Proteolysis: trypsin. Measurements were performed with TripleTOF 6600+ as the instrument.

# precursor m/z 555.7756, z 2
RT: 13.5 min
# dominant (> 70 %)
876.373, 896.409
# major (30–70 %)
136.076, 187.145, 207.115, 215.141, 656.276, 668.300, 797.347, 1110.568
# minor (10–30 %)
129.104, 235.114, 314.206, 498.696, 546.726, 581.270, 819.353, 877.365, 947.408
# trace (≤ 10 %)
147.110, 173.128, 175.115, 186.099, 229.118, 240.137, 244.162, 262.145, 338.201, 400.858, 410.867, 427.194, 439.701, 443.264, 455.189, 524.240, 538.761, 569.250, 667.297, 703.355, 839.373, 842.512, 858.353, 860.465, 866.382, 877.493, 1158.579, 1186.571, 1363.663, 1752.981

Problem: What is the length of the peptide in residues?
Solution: 10 residues.

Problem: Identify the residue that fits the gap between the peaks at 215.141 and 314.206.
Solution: A gap of 99.065 fits valine (V), residue mass 99.068.

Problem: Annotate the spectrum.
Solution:
187.15,a2
215.14,b2
314.21,b3
439.70,y8-H2O++
524.24,y4
581.27,y5
668.30,y6
797.35,y7
896.41,y8

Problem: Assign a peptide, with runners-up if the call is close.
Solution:
  TIVESGFDSR (confidence 0.99)
Another precursor seems to contribute: YAGYSSC(cam)FR, 2+, precursor 555.74. Ions: b4 455.19, y4 569.25, y7 876.37, y8 947.41